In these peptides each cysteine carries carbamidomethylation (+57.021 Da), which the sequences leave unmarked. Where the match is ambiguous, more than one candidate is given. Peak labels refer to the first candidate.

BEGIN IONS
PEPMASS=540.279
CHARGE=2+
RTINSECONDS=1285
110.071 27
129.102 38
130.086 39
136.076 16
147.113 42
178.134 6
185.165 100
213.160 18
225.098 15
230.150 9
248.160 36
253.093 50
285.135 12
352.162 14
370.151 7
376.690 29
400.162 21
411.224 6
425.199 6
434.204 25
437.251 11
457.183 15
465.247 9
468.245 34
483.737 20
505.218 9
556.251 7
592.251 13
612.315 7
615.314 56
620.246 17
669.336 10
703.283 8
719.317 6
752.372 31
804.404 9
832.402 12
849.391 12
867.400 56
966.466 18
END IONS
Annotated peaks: y1 at 147.113; y2 at 248.160; y3 at 411.224; y4 at 468.245; y5 at 615.314; y6 at 752.372; y6++ at 376.690; y7 at 867.400; y7++ at 434.204; y8 at 966.466; y8++ at 483.737; b2 at 213.160; b4 at 465.247; b5 at 612.315; b6 at 669.336; b7 at 832.402; y1-H2O at 129.102; y1-NH3 at 130.086; y2-H2O at 230.150; y7-H2O at 849.391; y7-H2O++ at 425.199; a2 at 185.165; a4 at 437.251; a7 at 804.404; DH-CO internal at 225.098; DH internal at 253.093; HF internal at 285.135; VDH internal at 352.162; DHF internal at 400.162; DHFG internal at 457.183; HFGY internal at 505.218; imm H at 110.071; imm Y at 136.076
Suggested sequence: LVDHFGYTK
Match probability: 0.99
Modified residues: none
Elemental formula: C51H74N12O14
Calculated mass: 1078.5447 Da
Share of listed intensity explained: 93%
Backbone bonds with an ion: 8 of 8
Source protein: Apolipoprotein B-100 (APOB, P04114)
Protein positions: 734-742

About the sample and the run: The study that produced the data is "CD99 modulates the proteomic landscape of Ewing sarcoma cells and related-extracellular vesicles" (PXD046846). The sample material stems from Homo sapiens. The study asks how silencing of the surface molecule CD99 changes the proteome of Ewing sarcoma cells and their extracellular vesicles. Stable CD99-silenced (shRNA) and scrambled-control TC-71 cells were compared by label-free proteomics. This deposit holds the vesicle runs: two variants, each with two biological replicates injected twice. Recorded for this sample: strain: TC-71; material: extracellular vesicles from cell culture medium; health: Ewing sarcoma; medium: IMDM with 10% vesicle-depleted fetal bovine serum; time: 24 h conditioning; extract: RIPA lysate, tryptic digest. The enzyme used for digestion was trypsin. Measured on Q Exactive.